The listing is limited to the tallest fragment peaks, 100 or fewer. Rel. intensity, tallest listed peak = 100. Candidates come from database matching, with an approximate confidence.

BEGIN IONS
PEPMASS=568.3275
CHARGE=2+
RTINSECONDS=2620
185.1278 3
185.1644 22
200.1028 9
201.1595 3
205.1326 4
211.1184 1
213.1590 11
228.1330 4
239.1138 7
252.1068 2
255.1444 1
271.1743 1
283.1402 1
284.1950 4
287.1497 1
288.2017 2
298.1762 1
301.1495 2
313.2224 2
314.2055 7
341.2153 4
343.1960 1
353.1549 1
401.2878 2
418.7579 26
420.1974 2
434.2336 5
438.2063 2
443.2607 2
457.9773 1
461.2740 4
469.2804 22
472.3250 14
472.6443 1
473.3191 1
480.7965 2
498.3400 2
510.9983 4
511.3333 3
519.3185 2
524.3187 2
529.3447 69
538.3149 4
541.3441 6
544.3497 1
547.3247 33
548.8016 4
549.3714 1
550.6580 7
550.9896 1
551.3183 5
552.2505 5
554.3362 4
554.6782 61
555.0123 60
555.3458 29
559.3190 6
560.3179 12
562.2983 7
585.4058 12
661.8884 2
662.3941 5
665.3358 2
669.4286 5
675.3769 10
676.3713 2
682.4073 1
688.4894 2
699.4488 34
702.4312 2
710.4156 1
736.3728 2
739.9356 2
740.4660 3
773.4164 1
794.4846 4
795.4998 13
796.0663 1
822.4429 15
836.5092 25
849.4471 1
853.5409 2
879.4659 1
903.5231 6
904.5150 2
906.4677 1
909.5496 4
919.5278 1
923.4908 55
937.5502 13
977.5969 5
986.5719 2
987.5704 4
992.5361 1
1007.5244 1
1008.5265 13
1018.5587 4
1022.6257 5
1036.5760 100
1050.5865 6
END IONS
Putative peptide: [Acetyl]-GVTHNIALLR
P(correct): 0.90
Modified residues: acetylation on the N-terminus
Elemental formula: C50H86N16O14
Precursor error: -9.2 ppm
Backbone bonds with an ion: 7 of 9
Peak identities: 271.17 -> y2-NH3, 288.20 -> y2, 401.29 -> y3, 418.76 -> y7(2+), 469.28 -> y8(2+), 472.33 -> y4, 559.32 -> parent-H2O(2+), 585.41 -> y5, 699.45 -> y6, 836.51 -> y7, 937.55 -> y8

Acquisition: The sample was sourced from Homo sapiens. Sample details: strain: BT-474; material: cultured breast cancer cells; extract: full proteome, hydrophilic strong anion exchange fractionation; fraction: 1. Protein digestion was performed with trypsin. Fragmentation was done with HCD.